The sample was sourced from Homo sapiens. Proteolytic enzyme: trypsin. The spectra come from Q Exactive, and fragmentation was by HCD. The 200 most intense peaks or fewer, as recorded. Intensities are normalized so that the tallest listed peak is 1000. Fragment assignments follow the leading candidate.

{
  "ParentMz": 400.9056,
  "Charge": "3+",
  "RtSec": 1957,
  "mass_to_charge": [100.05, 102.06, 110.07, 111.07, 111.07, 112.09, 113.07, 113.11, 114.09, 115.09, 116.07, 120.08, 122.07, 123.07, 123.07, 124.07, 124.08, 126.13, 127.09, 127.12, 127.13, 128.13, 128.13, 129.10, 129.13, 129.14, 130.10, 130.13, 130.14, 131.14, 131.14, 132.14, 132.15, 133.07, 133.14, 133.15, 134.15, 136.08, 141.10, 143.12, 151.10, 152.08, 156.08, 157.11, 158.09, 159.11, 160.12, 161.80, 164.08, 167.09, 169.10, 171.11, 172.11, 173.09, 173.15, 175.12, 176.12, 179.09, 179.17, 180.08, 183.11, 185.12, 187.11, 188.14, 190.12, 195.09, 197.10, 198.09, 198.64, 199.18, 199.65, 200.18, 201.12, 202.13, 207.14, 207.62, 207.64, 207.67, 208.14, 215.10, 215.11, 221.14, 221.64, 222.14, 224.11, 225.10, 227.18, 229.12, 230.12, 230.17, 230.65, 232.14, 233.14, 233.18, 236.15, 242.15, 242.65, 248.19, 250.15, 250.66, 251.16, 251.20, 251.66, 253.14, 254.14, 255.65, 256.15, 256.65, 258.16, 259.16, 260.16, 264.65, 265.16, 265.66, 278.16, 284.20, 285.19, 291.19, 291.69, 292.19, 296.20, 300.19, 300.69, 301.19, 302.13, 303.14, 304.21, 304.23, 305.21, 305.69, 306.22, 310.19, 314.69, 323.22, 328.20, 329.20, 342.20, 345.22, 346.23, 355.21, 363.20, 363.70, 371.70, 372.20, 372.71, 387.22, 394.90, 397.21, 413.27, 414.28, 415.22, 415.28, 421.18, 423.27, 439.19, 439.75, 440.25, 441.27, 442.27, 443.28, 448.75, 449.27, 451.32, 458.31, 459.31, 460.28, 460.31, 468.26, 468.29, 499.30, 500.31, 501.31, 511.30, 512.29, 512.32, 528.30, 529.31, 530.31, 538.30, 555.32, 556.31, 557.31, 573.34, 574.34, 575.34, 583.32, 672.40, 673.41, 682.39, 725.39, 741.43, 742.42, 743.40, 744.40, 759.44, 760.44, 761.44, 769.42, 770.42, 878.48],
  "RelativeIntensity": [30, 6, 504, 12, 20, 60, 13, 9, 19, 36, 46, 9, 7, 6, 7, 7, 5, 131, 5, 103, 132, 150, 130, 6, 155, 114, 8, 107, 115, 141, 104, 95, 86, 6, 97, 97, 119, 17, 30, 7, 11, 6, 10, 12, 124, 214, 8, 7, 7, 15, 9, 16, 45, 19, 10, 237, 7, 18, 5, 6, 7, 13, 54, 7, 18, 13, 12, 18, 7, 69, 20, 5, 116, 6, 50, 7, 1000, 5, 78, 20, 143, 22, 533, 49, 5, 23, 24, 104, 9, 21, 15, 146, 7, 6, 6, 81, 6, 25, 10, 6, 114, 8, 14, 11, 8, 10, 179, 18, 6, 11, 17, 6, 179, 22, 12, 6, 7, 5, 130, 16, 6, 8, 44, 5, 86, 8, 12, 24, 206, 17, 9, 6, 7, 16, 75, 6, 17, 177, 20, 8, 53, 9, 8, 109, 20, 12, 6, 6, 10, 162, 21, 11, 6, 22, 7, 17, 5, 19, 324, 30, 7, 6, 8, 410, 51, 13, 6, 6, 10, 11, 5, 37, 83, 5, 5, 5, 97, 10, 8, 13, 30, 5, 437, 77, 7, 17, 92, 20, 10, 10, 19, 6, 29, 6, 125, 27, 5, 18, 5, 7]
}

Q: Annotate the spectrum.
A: y1 +R (175.12) | y2 +G (232.14) | y3 +I (345.22) | y4 +L (458.31) | y5 +D (573.34) | y6 +V (672.40) | y7 +S (759.44) | b1 +[TMTpro]-H (442.27) | b1^2 (221.64) | b2 +S (529.31) | b2^2 (265.16) | b3^2 +V (314.69) | b4 +D (743.40) | b4^2 (372.20) | y1-18 (157.11) | y1-17 (158.09) | y2-17 (215.11) | y3-17 (328.20) | y5-18 (555.32) | y5-17 (556.31) | y7-18 (741.43) | y7-17 (742.42) | b2-18 (511.30) | b2-18^2 (256.15) | b3-18^2 (305.69) | b4-18 (725.39) | b4-18^2 (363.20) | a1 (414.28) | a2 (501.31) | precursor-18^3 (394.90) | internal IG-28 (143.12) | internal SV-28 (159.11) | internal SV-18 (169.10) | internal IG (171.11) | internal SV (187.11) | internal LI-28 (199.18) | internal DL-28 (201.12) | internal VD (215.10) | internal LI (227.18) | internal DL (229.12) | internal LIG (284.20) | internal SVD (302.13) | internal DLI (342.20) | internal SVDL (415.22) | internal VDLI (441.27) | imm. H (110.07) | imm. R-17 (112.09) | tag ion (305.21) | tag reporter (126.13) | tag reporter (127.12) | tag reporter (127.13) | tag reporter (128.13) | tag reporter (128.13) | tag reporter (129.13) | tag reporter (129.14) | tag reporter (130.13) | tag reporter (130.14) | tag reporter (131.14) | tag reporter (131.14) | tag reporter (132.14) | tag reporter (132.15) | tag reporter (133.14) | tag reporter (133.15) | tag reporter (134.15) | imm. H isotope (111.07) | internal SV-28 isotope (160.12) | y1 isotope (176.12) | internal LI-28 isotope (200.18) | internal DL-28 isotope (202.13) | b1^2 isotope (222.14) | internal DL isotope (230.12) | y2 isotope (233.14) | b2-18^2 isotope (256.65) | b2^2 isotope (265.66) | internal SVD isotope (303.14) | tag ion isotope (306.22) | y3-17 isotope (329.20) | y3 isotope (346.23) | b4-18^2 isotope (363.70) | b4^2 isotope (372.71) | a1 isotope (415.28) | b1 isotope (443.28) | y4 isotope (459.31) | y4 2nd isotope (460.31) | b2-18 isotope (512.29) | b2 isotope (530.31) | y5-17 isotope (557.31) | y5 isotope (574.34) | y5 2nd isotope (575.34) | y6 isotope (673.41) | b4 isotope (744.40) | y7 isotope (760.44) | y7 2nd isotope (761.44)

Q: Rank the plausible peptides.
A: [TMTpro]-HSVDLIGR
Probability: 0.99

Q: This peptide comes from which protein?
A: tRNA (adenine(58)-N(1))-methyltransferase catalytic subunit TRMT61A (TRMT61A, Q96FX7), residues 45 to 52.

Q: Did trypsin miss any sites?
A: Count: 0.